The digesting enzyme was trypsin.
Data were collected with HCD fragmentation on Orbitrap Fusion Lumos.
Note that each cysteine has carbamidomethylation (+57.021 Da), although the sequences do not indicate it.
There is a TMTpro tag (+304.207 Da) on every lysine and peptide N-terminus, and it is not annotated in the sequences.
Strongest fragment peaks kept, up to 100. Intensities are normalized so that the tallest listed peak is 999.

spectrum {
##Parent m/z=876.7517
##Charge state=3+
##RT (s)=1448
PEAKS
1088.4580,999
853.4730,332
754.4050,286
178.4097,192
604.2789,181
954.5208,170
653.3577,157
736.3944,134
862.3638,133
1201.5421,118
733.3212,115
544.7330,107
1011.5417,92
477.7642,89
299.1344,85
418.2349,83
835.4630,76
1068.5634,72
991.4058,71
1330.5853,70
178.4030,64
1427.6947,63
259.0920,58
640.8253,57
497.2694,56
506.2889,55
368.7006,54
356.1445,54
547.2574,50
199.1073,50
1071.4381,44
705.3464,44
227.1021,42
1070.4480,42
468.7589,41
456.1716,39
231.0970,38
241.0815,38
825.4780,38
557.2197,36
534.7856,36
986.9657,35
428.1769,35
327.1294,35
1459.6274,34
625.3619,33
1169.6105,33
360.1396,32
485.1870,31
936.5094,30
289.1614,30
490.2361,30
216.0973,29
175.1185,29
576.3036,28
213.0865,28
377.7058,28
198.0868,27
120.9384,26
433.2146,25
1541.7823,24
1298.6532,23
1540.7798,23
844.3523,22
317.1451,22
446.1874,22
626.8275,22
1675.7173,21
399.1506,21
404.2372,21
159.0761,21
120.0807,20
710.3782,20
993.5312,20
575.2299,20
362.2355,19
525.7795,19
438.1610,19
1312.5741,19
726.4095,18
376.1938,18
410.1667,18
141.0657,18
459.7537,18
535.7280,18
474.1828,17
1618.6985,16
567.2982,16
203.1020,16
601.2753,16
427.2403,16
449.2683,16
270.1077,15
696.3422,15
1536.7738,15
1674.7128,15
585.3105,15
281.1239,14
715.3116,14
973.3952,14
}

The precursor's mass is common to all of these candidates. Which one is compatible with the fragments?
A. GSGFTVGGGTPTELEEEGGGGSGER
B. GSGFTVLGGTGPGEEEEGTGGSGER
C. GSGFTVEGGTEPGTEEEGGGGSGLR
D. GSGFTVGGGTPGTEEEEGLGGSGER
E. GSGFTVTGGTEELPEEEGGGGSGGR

Best fit: E

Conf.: almost certain
Explained peaks:
- 120.0807: imm F
- 141.0657: internal-TG-H2O
- 159.0761: internal-TG
- 175.1185: y1
- 198.0868: internal-TGG-H2O
- 199.1073: internal-PE-CO
- 203.1020: internal-TE-CO
- 213.0865: internal-TE-H2O
- 216.0973: internal-TGG
- 227.1021: internal-PE
- 231.0970: internal-TE
- 241.0815: internal-EE-H2O
- 259.0920: internal-EE
- 289.1614: y3
- 317.1451: internal-TGGT
- 356.1445: internal-PEE
- 360.1396: internal-TEE
- 362.2355: b1
- 376.1938: y4
- 433.2146: y5
- 449.2683: b2
- 485.1870: internal-PEEE
- 490.2361: y6
- 506.2889: b3
- 535.7280: y12-H2O++
- 544.7330: y12++
- 547.2574: y7
- 601.2753: y13++
- 604.2789: y8
- 625.3619: a4
- 653.3577: b4
- 715.3116: y9-H2O
- 726.4095: a5
- 733.3212: y9
- 736.3944: b5-H2O
- 754.4050: b5
- 825.4780: a6
- 835.4630: b6-H2O
- 844.3523: y10-H2O
- 853.4730: b6
- 862.3638: y10
- 936.5094: b7-H2O
- 954.5208: b7
- 973.3952: y11-H2O
- 991.4058: y11
- 993.5312: b8-H2O
- 1011.5417: b8
- 1068.5634: b9
- 1070.4480: y12-H2O
- 1071.4381: y12-NH3
- 1088.4580: y12
- 1169.6105: b10
- 1201.5421: y13
- 1298.6532: b11
- 1312.5741: y14-H2O
- 1330.5853: y14
- 1427.6947: b12
- 1459.6274: y15
- 1540.7798: b13
- 1541.7823: b13 isotope
- 1674.7128: y18
- 1675.7173: y18 isotope